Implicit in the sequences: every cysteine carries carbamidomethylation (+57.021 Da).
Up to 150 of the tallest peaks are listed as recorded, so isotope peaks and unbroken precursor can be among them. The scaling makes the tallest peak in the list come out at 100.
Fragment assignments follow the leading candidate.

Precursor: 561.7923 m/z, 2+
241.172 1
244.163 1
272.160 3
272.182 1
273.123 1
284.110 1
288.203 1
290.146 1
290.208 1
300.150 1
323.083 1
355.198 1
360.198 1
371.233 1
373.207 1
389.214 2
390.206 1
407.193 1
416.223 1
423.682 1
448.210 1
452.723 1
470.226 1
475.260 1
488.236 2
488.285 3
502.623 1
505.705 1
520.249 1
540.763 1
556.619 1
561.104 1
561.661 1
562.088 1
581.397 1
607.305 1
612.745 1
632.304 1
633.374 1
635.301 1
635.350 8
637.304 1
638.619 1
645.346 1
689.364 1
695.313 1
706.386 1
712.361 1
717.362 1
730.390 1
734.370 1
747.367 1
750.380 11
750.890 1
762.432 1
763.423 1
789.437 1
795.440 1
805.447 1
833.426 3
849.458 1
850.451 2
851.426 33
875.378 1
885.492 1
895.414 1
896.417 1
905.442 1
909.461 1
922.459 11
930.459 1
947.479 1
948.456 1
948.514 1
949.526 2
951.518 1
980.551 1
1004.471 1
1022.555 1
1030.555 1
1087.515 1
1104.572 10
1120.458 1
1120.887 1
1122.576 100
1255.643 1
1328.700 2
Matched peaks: y2 = 290.146 | y3 = 389.214 | y4 = 488.285 | y5 = 635.350 | y6 = 750.380 | y7 = 851.426 | y8 = 922.459 | b2 = 272.160 | b3 = 373.207 | b4 = 488.236 | b5 = 635.301 | b6 = 734.370 | b8 = 948.456 | y2-NH3 = 273.123 | y8-NH3 = 905.442 | y8-H2O++ = 452.723 | b3-H2O = 355.198 | b4-H2O = 470.226 | b8-H2O = 930.459 | a2 = 244.163 | a5 = 607.305 | precursor = 1122.576
Suggested sequence: K(lac)ATDFVVDR 90%
Calculated mass: 1121.5717 Da
Backbone bonds with an ion: 8 of 8
From protein: Isocitrate dehydrogenase [NADP], mitochondrial (Idh2, P54071)
Residues: 180-188
Order taken from the database: none

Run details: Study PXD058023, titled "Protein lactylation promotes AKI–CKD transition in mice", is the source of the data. The specimen is from Mus musculus. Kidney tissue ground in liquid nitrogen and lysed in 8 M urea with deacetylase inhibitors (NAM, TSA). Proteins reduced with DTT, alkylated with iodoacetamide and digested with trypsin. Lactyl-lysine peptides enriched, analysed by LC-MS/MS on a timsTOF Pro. Sample details: material: kidney. Proteins were cut into peptides with trypsin. The instrument used was timsTOF Pro. Charge deconvolution was applied to those fragments whose charge was readable.